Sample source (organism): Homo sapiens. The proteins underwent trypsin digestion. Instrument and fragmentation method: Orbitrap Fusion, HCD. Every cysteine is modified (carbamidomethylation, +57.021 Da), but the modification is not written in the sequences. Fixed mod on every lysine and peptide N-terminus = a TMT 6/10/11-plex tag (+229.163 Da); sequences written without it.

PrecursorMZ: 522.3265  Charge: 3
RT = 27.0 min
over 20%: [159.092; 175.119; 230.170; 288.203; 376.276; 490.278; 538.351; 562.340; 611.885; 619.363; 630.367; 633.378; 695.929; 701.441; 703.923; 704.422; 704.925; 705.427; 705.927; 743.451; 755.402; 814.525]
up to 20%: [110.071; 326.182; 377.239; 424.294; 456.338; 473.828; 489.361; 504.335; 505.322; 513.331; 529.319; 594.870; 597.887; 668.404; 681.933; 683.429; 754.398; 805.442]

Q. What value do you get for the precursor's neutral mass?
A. 1563.958 Da, found by subtracting 1.00728 from the m/z and multiplying the difference by 3.

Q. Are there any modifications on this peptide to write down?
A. Modifications to report: none.

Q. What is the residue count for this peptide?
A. The peptide is 9 residues long.

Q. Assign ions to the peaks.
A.
175.119  y1 +R
490.278  y4 +FPA
594.870  y8++
377.239  b1 +F
424.294  b3++ +LK
473.828  b4++ +V
538.351  b5++ +E
611.885  b6++ +F
695.929  b8++ +PA
326.182  y3-NH3
529.319  y7-H2O++
230.170  whole tag

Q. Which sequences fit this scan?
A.
- FLKVEFPAR - secure